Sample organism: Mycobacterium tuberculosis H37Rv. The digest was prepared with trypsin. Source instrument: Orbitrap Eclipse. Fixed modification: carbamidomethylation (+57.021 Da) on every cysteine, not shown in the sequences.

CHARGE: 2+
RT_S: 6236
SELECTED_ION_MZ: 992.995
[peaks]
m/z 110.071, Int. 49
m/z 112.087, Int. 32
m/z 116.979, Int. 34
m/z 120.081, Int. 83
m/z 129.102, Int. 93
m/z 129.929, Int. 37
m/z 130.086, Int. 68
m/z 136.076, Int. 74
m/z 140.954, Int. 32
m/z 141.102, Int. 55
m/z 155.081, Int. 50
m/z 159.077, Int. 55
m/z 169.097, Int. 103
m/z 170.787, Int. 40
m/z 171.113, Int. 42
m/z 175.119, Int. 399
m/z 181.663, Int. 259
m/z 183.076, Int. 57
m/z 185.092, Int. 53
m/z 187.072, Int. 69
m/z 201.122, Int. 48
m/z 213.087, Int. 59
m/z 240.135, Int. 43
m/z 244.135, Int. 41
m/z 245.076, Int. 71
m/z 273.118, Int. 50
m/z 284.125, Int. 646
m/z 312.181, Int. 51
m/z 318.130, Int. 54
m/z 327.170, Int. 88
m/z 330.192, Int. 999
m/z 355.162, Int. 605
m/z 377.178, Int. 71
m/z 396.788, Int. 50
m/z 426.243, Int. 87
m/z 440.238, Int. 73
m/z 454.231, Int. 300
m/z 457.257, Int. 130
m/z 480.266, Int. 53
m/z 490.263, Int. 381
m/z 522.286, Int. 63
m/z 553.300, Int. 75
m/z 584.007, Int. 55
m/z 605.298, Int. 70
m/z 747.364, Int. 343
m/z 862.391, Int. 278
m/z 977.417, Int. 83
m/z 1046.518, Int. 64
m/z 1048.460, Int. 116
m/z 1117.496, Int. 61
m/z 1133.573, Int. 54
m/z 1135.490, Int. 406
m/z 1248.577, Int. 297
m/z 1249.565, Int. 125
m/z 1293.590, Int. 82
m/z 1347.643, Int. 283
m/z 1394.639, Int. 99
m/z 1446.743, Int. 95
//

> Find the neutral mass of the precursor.
1983.975 Da, from (m/z − 1.00728) × 2.

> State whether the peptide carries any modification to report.
Modifications to report: none.

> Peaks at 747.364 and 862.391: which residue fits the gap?
The match is aspartate (D): gap 115.027, residue mass 115.027.

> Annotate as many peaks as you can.
y1 +R	175.119
y3 +SD	377.178
y4 +L	490.263
y5 +D	605.298
y7 +AA	747.364
y8 +D	862.391
y9 +D	977.417
y10 +A	1048.460
y11 +S	1135.490
y12 +L	1248.577
y13 +V	1347.643
y2-NH3	273.118
y11-H2O	1117.496
PAD internal	284.125
PADA internal	355.162
PADAV internal	454.231
PADAVV internal	553.300
imm. R-NH3	112.087

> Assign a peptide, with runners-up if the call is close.
ALPADAVVLSADDAADLSDR
Confidence in the match: 0.99
Next best: nothing close
Probably mixed in: QADEFTCSSCFLVQHR (2+), giving y2 312.181, y3 440.238, y8 1046.518, y10 1293.590, y11 1394.639